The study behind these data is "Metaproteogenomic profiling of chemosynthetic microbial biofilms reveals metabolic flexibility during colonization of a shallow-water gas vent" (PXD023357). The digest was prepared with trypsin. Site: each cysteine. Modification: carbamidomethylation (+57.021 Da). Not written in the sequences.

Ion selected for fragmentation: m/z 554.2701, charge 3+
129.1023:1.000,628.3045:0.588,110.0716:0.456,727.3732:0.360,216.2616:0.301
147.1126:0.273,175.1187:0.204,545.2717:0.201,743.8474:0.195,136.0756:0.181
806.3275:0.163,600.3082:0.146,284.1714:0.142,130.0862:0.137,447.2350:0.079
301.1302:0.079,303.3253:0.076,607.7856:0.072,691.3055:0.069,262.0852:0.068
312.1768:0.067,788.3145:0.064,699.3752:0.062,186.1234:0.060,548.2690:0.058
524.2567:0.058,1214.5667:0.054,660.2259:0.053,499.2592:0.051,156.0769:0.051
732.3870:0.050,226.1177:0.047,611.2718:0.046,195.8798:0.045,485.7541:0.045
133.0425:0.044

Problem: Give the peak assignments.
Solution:
imm H 110.0716
y1-18 129.1023
y1-17 130.0862
imm Y 136.0756
y1 147.1126
a2 186.1234
y2 284.1714
int(YH) 301.1302
y3 447.2350
b8^2+ 485.7541
b4 499.2592
precursor-18^3+ 548.2690
a5 600.3082
b10^2+ 607.7856
b5-17 611.2718
b5 628.3045
y5 691.3055
a6 699.3752
b6 727.3732
y6-18 788.3145
y6 806.3275
b10 1214.5667

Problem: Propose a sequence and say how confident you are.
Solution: NVREEVKDEDYHK
Estimated probability: 0.99